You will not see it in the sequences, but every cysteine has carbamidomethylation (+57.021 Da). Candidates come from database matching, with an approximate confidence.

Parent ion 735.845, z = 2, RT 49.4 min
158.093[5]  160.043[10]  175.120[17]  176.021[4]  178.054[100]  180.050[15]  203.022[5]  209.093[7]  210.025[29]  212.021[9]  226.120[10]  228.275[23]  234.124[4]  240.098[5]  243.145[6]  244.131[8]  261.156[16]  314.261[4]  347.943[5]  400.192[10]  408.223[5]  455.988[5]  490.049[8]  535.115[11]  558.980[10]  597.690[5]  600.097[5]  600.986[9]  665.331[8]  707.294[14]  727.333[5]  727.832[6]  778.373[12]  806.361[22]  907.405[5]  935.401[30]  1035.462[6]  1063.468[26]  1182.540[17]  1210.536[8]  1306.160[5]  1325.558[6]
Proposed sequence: RQDCFVEQFNK [0.99]
Modifications: only the fixed ones; Molecular formula: C63H95N19O20S; Theoretical neutral mass: 1469.6721 Da; Explained intensity: 37%; Backbone bonds with an ion: 6 of 10; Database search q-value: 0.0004; Order taken from the database: R1-D3, C4-F5, N10-K11
Peak annotations: y2 = 261.156, y3 = 408.223, y5 = 665.331, b3 = 400.192, b5 = 707.294, b6 = 806.361, b7 = 935.401, b8 = 1063.468, b9 = 1210.536, y2-H2O = 243.145, y2-NH3 = 244.131, a7 = 907.405, a8 = 1035.462, a9 = 1182.540, precursor-NH3++ = 727.333, precursor-NH3++ iso1 = 727.832

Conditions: The sample is from Temnothorax nylanderi. The protease here was trypsin. Acquisition: HCD on Q Exactive HF.